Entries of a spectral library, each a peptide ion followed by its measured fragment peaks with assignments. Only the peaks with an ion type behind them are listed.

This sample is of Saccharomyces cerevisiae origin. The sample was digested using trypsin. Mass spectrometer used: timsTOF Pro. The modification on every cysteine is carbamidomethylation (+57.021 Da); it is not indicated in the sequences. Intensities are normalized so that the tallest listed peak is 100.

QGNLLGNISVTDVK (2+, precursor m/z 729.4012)
246.1811 | 6 (y2); 283.1015 | 19 (b3-NH3); 300.1244 | 11 (b3); 344.1862 | 7 (y3-NH3); 396.1842 | 18 (b4-NH3); 398.2409 | 4 (internal-GNLL); 403.1798 | 5 (internal-SVTD); 413.2156 | 10 (b4); 462.2552 | 21 (y4); 498.3031 | 9 (a5);
508.2870 | 11 (b5-H2O); 509.2669 | 22 (b5-NH3); 526.2958 | 14 (b5); 561.3214 | 7 (y5); 566.2862 | 10 (b6-NH3); 761.4337 | 20 (y7); 793.4023 | 9 (b8-NH3); 875.4703 | 22 (y8); 932.4955 | 41 (y9); 1045.5906 | 7 (y10);
1457.7977 | 100 (parent)
Conf.: fairly high, 85%
Next best: QGNLIGNISVTDVK - very low, 10%

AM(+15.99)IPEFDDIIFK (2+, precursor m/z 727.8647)
219.0807 | 100 (b2); 294.1789 | 25 (y2); 332.1638 | 70 (b3); 429.2166 | 12 (b4); 457.2261 | 13 (internal-DDII); 558.2525 | 10 (b5); 562.2858 | 64 (y9²⁺); 604.2260 | 79 (internal-PEFDD); 618.8209 | 13 (y10²⁺); 692.3462 | 38 (y11²⁺);
717.3046 | 34 (internal-PEFDDI); 750.4040 | 18 (y6); 1123.5652 | 51 (y9)
Conf.: high, 99%

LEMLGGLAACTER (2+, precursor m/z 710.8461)
215.1354 | 8 (a2); 243.1312 | 87 (b2); 359.1740 | 8 (internal-MLGG); 374.1753 | 62 (b3); 524.2601 | 7 (y10²⁺); 565.2337 | 16 (y4); 589.7894 | 12 (y11²⁺); 601.2897 | 18 (b6); 636.2731 | 54 (y5); 654.2968 | 7 (y12²⁺);
686.3873 | 11 (a7); 707.3134 | 100 (y6); 714.3854 | 8 (b7); 820.3943 | 24 (y7); 877.4189 | 22 (y8); 934.4365 | 98 (y9)
Conf.: high, 99%